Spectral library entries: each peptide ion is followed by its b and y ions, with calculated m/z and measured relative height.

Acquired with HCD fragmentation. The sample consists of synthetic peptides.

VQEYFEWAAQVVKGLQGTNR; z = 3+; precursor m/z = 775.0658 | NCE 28
	175.119|2 y1
	228.134|55 b2
	357.177|26 b3
	437.249|4 y8^2
	447.231|5 y4
	486.783|2 y9^2
	520.240|5 b4
	536.317|3 y10^2
	575.290|5 y5
	600.346|4 y11^2
	635.865|11 y12^2
	667.309|2 b5
	671.383|18 y13^2
	688.374|2 y6
	745.395|20 y7
	764.423|33 y14^2
	796.351|2 b6
	828.944|31 y15^2
	873.490|10 y8
	902.479|48 y16^2
	972.559|10 y9
	984.010|43 y17^2
	1048.532|100 y18^2
	1071.627|6 y10
	1112.561|4 y19^2
	1124.505|2 b9
	1199.686|4 y11
	1270.723|4 y12
	1341.760|3 y13

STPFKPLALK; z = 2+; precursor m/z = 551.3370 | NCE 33
	147.113|19 y1
	189.087|16 b2
	260.197|7 y2
	331.234|5 y3
	408.771|3 y7^2
	457.297|100 y8^2
	507.821|4 y9^2
	541.371|45 y5
	669.466|25 y6
	816.534|25 y7
	842.477|2 b8
	913.587|39 y8
	955.561|2 b9

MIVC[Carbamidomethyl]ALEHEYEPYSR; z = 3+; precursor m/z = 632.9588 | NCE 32
	175.119|8 y1
	245.132|66 b2
	261.637|5 y4^2
	262.151|4 y2
	344.200|5 b3
	425.214|3 y3
	522.267|61 y4
	540.741|27 y8^2
	605.262|7 y9^2
	651.310|14 y5
	661.804|14 y10^2
	697.323|29 y11^2
	777.338|68 y12^2
	814.373|33 y6
	818.363|6 b13^2
	826.872|100 y13^2
	883.414|15 y14^2
	943.416|29 y7
	1080.474|32 y8
	1209.517|16 y9
	1322.601|7 y10
	1393.638|7 y11

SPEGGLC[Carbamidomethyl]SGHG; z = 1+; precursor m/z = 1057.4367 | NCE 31
	185.092|6 b2
	213.098|38 y2
	270.120|21 y3
	357.152|37 y4
	428.178|15 b5
	517.182|79 y5
	541.262|26 b6
	630.266|24 y6
	687.288|27 y7
	701.292|24 b7
	744.309|100 y8
	788.324|8 b8
	845.346|13 b9
	873.352|36 y9
	970.405|34 y10
	982.405|65 b10

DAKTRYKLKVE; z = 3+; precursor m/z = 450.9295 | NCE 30
	148.060|59 y1
	187.071|22 b2
	247.129|20 y2
	286.661|5 b5^2
	375.224|8 y3
	390.237|6 y6^2
	432.240|5 b7^2
	468.287|6 y7^2
	488.308|9 y4
	488.782|8 b8^2
	518.811|92 y8^2
	552.830|37 b9^2
	572.315|9 b5
	582.859|100 y9^2
	602.364|28 b10^2
	618.377|23 y10^2
	976.557|3 b8

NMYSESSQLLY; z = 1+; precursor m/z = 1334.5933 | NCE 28
	246.091|25 b2
	408.249|6 y3
	409.154|44 b3
	496.186|18 b4
	625.229|19 b5
	712.261|30 b6
	799.293|11 b7
	927.351|46 b8
	1040.435|100 b9
	1153.519|23 b10

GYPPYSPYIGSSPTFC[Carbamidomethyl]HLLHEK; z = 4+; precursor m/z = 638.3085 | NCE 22
	221.092|9 b2
	427.885|4 y10^3
	456.896|1 y11^3
	504.914|2 y13^3
	542.274|3 y8^2
	542.608|8 y14^3
	592.798|1 y9^2
	629.314|11 y16^3
	641.324|24 y10^2
	665.293|4 b6
	684.840|8 y11^2
	728.356|18 y12^2
	745.030|8 y19^3
	756.867|100 y13^2
	762.346|3 b7
	777.381|61 y20^3
	813.409|26 y14^2
	894.941|3 y15^2
	925.409|15 b8
	943.467|1 y16^2

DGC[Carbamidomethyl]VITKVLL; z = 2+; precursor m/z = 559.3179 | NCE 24
	132.102|41 y1
	173.056|2 b2
	245.186|51 y2
	333.086|55 b3
	344.254|2 y3
	387.694|33 b7^2
	432.155|30 b4
	437.229|40 b8^2
	472.349|9 y4
	473.294|16 y8^2
	493.771|21 b9^2
	545.239|17 b5
	573.397|36 y5
	646.286|9 b6
	686.481|62 y6
	774.381|20 b7
	785.549|30 y7
	873.450|100 b8
	986.534|40 b9

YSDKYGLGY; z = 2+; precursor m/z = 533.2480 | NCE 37
	182.081|100 y1
	239.103|61 y2
	251.103|17 b2
	352.187|6 y3
	366.130|4 b3
	409.208|4 y4
	494.225|35 b4
	572.271|12 y5
	657.288|5 b5
	700.366|15 y6
	714.309|14 b6
	815.393|17 y7
	827.393|4 b7
	884.415|10 b8
	902.425|29 y8

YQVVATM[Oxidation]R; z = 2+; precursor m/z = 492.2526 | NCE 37
	175.119|15 y1
	292.129|100 b2
	322.154|2 y2
	391.198|10 b3
	423.202|10 y3
	494.239|27 y4
	593.308|37 y5
	692.376|39 y6
	820.435|2 y7

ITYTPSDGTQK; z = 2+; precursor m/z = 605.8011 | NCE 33
	147.113|10 y1
	215.139|20 b2
	275.171|4 y2
	366.680|15 y7^2
	376.219|4 y3
	378.202|2 b3
	417.204|3 y8^2
	433.241|19 y4
	479.250|2 b4
	548.267|14 y5
	635.299|13 y6
	732.352|100 y7
	833.400|28 y8
	996.463|33 y9
	1097.511|16 y10

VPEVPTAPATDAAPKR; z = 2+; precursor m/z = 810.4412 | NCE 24
	175.119|3 y1
	197.128|6 b2
	326.171|42 b3
	400.267|4 y3
	425.239|53 b4
	463.756|2 y9^2
	499.275|1 y10^2
	522.292|1 b5
	542.341|8 y5
	598.325|34 y12^2
	623.340|2 b6
	647.859|12 y13^2
	694.377|11 b7
	712.381|3 y14^2
	760.907|24 y15^2
	926.505|30 y9
	997.543|4 y10
	1078.542|3 b11
	1098.590|4 y11
	1195.643|100 y12
	1220.616|1 b13
	1294.711|3 y13
	1423.754|4 y14

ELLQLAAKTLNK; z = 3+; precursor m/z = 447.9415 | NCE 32
	147.113|24 y1
	243.134|10 b2
	261.156|29 y2
	302.195|8 y5^2
	337.713|22 y6^2
	373.232|57 y7^2
	374.240|16 y3
	429.774|78 y8^2
	475.287|47 y4
	484.792|100 b9^2
	493.803|33 y9^2
	550.345|39 y10^2
	603.382|27 y5
	674.420|43 y6
	745.457|63 y7
	858.541|45 y8
	986.599|2 y9